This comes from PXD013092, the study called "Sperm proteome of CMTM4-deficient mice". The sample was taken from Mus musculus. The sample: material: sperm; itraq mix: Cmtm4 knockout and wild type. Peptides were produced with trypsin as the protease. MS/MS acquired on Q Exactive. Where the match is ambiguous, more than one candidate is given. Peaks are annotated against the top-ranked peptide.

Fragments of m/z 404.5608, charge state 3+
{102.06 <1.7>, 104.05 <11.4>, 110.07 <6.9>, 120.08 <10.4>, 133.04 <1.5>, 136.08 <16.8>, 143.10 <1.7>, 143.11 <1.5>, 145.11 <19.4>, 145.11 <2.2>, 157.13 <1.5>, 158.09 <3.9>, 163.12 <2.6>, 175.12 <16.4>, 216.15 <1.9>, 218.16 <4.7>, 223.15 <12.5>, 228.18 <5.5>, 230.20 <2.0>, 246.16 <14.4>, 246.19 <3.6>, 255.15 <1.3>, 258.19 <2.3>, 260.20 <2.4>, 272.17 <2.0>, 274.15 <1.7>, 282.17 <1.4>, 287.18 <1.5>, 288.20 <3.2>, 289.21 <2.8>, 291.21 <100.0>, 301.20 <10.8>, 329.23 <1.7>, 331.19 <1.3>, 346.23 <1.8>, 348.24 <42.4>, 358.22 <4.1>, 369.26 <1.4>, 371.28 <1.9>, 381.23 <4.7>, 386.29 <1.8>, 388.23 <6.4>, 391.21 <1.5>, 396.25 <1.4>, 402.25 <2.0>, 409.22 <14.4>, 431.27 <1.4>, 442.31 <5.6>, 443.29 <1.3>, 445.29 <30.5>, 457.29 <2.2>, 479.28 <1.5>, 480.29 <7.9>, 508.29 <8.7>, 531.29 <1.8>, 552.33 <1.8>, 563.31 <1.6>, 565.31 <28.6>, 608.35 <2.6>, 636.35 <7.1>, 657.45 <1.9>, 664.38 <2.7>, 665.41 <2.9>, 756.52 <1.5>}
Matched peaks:
291.21: y1 +K(itraq4)
348.24: y2 +G
445.29: y3 +P
223.15: y3(2+)
246.16: b1 +(itraq4)-T
409.22: b2 +Y
508.29: b3 +V
565.31: b4 +G
636.35: b5 +A
391.21: b2-H2O
218.16: a1
381.23: a2
480.29: a3
608.35: a5
104.05: immonium M
136.08: immonium Y
145.11: cleaved tag
Interpretation: (itraq4)-TYVGAMPGK(itraq4) - 0.99
Modifications: an iTRAQ 4-plex tag on the N-terminus and an iTRAQ 4-plex tag on K9
Monoisotopic mass: 1210.6624 Da
Matched intensity: 70%
Backbone bonds with an ion: 8 of 8
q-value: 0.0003
From protein: Lon protease homolog, mitochondrial (Lonp1, Q8CGK3)
Residues: 553-561
Protein's organism: Mus musculus
Measured neutral mass: 1210.661 Da
Residues whose order the peaks leave open: none